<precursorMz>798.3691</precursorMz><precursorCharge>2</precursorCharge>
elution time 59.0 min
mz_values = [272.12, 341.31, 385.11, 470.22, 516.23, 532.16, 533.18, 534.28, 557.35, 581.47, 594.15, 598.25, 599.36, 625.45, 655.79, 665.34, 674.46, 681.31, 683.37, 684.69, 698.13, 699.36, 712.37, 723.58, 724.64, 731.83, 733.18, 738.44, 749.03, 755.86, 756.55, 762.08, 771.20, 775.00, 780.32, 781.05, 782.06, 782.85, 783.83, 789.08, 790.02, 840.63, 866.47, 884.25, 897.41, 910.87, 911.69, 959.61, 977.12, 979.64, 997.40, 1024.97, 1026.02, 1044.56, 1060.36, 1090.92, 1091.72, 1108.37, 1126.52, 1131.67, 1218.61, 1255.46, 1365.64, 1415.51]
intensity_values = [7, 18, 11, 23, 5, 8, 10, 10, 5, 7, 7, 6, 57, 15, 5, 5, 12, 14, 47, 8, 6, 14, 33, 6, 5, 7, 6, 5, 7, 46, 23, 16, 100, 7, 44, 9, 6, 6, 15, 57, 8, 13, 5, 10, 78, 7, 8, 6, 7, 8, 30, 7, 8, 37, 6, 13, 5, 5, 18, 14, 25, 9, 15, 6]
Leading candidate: VMFSSFGQIEEC[Carbamidomethyl]R[Label:13C(6)]
Match confidence: 99%
Elemental formula: C62[13C]6H104N18O22S2
Calculated monoisotopic mass: 1594.7215 Da
Cleavages seen: 12 of 12
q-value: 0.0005
Source protein: CUGBP Elav-like family member 1 (Celf1, P28659)
Organism: Mus musculus
Order not fixed by the main ion series: none
Identified fragments:
341.31 → y(2)
470.22 → y(3)
534.28 → b(5)-H2O
599.36 → y(4)
674.46 → y(11)-H2O²⁺
681.31 → b(6)-H2O
683.37 → y(11)²⁺
699.36 → b(6)
712.37 → y(5)
738.44 → b(7)-H2O
749.03 → y(12)²⁺
756.55 → b(7)
789.08 → prec-H2O²⁺
840.63 → y(6)
866.47 → b(8)-H2O
884.25 → b(8)
897.41 → y(7)
979.64 → b(9)-H2O
997.40 → b(9)
1044.56 → y(8)
1126.52 → b(10)
1131.67 → y(9)
1218.61 → y(10)
1255.46 → b(11)
1365.64 → y(11)
1415.51 → b(12)

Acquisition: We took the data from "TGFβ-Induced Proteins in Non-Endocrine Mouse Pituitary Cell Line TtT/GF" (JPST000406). The origin of the sample is Mus musculus. Conditions of this sample: strain: TtT/GF; material: cultured cells; silac mix: vehicle (light) and TGFβ (heavy); fraction: fraction 4. The digest was prepared with trypsin. Which instrument? LTQ Orbitrap. Fragments were measured at unit resolution, so match them within 0.5 m/z.